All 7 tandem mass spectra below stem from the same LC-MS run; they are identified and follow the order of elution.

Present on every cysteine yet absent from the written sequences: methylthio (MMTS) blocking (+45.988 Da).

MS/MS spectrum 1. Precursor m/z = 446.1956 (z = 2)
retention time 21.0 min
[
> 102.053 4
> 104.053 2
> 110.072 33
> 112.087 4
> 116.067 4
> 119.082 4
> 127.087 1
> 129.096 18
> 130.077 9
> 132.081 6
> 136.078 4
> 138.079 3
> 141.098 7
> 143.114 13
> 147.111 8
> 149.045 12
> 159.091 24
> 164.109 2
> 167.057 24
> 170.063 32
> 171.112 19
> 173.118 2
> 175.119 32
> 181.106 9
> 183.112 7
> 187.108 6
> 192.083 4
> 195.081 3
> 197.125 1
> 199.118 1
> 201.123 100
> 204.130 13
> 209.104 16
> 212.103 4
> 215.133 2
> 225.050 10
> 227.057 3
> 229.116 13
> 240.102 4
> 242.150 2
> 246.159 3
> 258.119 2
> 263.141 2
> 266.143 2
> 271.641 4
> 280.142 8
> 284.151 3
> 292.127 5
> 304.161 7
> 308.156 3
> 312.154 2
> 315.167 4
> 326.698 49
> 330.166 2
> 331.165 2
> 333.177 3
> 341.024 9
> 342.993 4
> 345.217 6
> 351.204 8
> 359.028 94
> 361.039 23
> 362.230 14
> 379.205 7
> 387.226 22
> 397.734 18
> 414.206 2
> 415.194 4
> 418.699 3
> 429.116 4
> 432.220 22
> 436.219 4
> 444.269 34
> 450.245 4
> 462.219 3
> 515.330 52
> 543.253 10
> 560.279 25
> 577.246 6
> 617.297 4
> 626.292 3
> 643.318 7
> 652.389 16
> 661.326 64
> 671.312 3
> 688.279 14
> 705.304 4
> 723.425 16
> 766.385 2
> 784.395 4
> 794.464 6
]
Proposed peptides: {"WQDEEGK": 0.90}
Peak annotations: y_1 at 147.111, immonium W at 159.091, y_2-NH3 at 187.108, y_3-H2O at 315.167, y_3 at 333.177, y_4 at 462.219, y_5 at 577.246, y_6-NH3 at 688.279, y_6 at 705.304
Likely also present: DLTQQER (2+), giving y_1 at 175.119, b_2 at 229.116, y_2 at 304.161, b_3 at 330.166, y_3 at 432.220, y_4 at 560.279, y_5 at 661.326

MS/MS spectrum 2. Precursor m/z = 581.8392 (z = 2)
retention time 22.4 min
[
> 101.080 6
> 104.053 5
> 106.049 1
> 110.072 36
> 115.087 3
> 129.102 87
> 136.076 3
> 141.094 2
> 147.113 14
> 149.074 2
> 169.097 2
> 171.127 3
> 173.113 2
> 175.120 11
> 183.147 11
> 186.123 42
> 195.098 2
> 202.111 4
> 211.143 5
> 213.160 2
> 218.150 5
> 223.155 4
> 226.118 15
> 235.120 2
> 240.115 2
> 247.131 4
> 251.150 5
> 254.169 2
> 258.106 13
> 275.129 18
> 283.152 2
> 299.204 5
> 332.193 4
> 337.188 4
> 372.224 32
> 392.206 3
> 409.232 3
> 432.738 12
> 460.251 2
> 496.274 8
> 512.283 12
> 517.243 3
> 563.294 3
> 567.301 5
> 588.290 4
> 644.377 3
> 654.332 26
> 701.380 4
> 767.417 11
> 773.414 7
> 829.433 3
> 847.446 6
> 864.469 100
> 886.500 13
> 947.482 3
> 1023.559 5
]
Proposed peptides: {"LGKPISASPHR": 0.99}
Peak annotations: immonium H at 110.072, y_1 at 175.120, y_3-NH3 at 392.206, y_3 at 409.232, y_8++ at 432.738, y_5 at 567.301, y_6 at 654.332, y_7 at 767.417, y_8-NH3 at 847.446, y_8 at 864.469

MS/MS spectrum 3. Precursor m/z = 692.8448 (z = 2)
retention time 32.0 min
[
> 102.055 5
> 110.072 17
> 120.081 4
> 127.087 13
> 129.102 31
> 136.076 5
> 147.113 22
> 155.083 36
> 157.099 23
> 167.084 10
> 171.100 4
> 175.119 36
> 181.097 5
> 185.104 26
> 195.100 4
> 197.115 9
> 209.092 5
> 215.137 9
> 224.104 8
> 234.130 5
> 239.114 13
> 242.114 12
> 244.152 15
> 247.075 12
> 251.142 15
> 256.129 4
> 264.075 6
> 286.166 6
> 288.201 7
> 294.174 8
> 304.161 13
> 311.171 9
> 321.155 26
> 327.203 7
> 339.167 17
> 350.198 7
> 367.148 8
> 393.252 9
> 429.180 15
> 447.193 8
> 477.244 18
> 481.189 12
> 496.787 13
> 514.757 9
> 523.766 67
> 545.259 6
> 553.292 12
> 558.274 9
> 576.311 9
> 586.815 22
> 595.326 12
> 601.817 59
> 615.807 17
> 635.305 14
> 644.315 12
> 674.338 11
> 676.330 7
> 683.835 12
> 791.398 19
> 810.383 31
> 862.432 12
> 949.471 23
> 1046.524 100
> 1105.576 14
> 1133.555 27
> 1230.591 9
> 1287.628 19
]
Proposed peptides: {"PGPSPSATNVGTSGR": 0.99}
Peak annotations: a_2 at 127.087, internal VG-CO at 129.102, b_2 at 155.083, internal VG at 157.099, y_1 at 175.119, internal GPS-H2O at 224.104, internal GPS at 242.114, internal PSA at 256.129, a_4 at 311.171, b_4-H2O at 321.155, b_4 at 339.167, y_5 at 477.244, y_11-H2O++ at 514.757, y_11++ at 523.766, y_12-H2O++ at 558.274, y_6 at 576.311, y_13++ at 615.807, y_14++ at 644.315, prec-H2O++ at 683.835, y_8 at 791.398, y_9 at 862.432, y_10 at 949.471, y_11 at 1046.524, y_12 at 1133.555, y_14 at 1287.628

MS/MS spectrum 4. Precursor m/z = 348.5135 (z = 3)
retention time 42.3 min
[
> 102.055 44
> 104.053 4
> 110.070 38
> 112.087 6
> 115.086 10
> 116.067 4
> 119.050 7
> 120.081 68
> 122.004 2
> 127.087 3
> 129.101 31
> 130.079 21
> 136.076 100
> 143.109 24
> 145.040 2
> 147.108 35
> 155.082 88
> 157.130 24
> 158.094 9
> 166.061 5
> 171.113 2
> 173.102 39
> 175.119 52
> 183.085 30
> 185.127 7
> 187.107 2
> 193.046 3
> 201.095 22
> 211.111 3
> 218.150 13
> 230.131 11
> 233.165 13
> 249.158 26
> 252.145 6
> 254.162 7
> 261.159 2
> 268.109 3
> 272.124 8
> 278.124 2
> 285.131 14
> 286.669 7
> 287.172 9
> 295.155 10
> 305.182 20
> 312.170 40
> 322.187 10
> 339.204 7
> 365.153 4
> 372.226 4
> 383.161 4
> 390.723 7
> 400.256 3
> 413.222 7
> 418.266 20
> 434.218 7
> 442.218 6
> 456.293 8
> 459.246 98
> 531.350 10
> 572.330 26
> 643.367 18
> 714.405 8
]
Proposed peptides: {"EAEAAIFHR": 0.99}
Peak annotations: a_1 at 102.055, immonium H at 110.070, immonium R-NH3 at 112.087, immonium F at 120.081, y_1-NH3 at 158.094, y_1 at 175.119, internal AEA at 272.124, y_4++ at 286.669, y_5++ at 322.187, y_7-H2O++ at 413.222, y_3-NH3 at 442.218, y_3 at 459.246, y_4 at 572.330, y_5 at 643.367, y_6 at 714.405

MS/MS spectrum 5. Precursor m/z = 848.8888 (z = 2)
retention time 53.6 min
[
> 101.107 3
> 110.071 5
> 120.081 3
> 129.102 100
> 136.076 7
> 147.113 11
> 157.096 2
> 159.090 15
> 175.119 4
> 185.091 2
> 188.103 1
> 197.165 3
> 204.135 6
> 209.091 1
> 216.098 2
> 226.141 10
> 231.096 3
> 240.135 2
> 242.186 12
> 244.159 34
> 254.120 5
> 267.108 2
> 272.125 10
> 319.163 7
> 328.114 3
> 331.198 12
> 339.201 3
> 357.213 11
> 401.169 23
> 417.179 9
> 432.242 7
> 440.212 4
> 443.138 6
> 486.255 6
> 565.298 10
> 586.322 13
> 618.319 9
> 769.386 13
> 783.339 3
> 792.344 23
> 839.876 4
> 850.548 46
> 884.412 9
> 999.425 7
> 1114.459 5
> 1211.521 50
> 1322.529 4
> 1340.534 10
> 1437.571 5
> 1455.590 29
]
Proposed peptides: {"IKDEPDDDGFYASPK": 0.99}
Peak annotations: immonium K at 101.107, immonium F at 120.081, y_1-H2O at 129.102, immonium Y at 136.076, y_1 at 147.113, b_2 at 242.186, internal PDD at 328.114, y_3 at 331.198, b_3-H2O at 339.201, b_3 at 357.213, internal PDDD at 443.138, b_4 at 486.255, y_5 at 565.298, y_7 at 769.386, y_14-H2O++ at 783.339, y_14++ at 792.344, prec-H2O++ at 839.876, y_8 at 884.412, y_10 at 1114.459, y_11 at 1211.521, y_13-H2O at 1437.571, y_13 at 1455.590

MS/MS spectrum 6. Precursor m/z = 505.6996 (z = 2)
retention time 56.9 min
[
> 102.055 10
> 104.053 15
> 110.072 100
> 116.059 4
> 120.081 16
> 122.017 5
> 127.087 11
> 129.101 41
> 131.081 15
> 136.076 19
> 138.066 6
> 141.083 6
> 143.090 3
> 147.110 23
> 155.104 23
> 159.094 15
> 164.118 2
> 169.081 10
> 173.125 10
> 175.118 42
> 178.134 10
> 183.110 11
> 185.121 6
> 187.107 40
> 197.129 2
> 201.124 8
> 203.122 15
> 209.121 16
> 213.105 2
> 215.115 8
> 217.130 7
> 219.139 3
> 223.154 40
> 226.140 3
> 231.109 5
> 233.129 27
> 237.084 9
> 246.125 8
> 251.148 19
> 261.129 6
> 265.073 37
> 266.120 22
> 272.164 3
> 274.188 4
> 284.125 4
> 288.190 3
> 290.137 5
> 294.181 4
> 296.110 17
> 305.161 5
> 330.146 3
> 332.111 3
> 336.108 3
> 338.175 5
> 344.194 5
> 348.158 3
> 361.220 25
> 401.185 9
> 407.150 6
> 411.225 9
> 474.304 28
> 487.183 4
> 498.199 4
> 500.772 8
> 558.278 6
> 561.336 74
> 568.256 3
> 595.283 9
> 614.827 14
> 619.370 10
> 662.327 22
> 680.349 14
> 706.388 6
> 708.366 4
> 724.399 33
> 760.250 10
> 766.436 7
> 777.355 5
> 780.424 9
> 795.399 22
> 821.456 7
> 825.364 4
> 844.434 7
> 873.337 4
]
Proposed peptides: {"HISCVECK": 0.99}
Peak annotations: immonium E at 102.055, immonium H at 110.072, y_1-H2O at 129.101, y_1 at 147.110, a_2 at 223.154, b_2 at 251.148, y_2 at 296.110, b_4 at 487.183, y_6 at 760.250, y_7 at 873.337
Likely also present: EGPYSISVR (2+), giving y_1 at 175.118, y_2 at 274.188, b_3 at 284.125, y_3 at 361.220, y_4 at 474.304, y_5 at 561.336, y_6 at 724.399, y_7 at 821.456

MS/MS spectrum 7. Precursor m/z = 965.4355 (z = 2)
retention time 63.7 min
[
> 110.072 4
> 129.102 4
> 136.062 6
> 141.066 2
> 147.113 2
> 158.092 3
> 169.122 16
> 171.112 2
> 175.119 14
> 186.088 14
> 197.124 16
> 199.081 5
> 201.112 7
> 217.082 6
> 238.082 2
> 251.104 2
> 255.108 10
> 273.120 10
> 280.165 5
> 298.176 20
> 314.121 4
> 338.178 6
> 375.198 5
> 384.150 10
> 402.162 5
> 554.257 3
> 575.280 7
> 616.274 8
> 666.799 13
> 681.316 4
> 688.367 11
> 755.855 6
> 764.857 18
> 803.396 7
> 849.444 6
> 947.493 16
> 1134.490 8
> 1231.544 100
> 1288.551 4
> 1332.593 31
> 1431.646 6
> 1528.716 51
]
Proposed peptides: {"ANSEPVTPSEDDIAEAER": 0.99}
Peak annotations: a_2 at 158.092, y_1 at 175.119, b_2 at 186.088, internal SE at 217.082, b_3-H2O at 255.108, b_3 at 273.120, internal PVT-H2O at 280.165, internal PVT at 298.176, y_3 at 375.198, b_4-H2O at 384.150, b_4 at 402.162, y_5 at 575.280, y_11++ at 616.274, y_12++ at 666.799, b_7-H2O at 681.316, y_6 at 688.367, y_14-H2O++ at 755.855, y_14++ at 764.857, y_7 at 803.396, y_10 at 1134.490, y_11 at 1231.544, y_12 at 1332.593, y_13 at 1431.646, y_14 at 1528.716

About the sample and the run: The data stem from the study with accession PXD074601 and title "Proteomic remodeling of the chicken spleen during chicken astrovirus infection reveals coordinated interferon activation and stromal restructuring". The sample originates from Gallus gallus. Conditions of this sample: strain: specific-pathogen-free White Leghorn; material: spleen; time: 4 days post-infection. Enzyme: trypsin. Spectra were acquired on Q Exactive.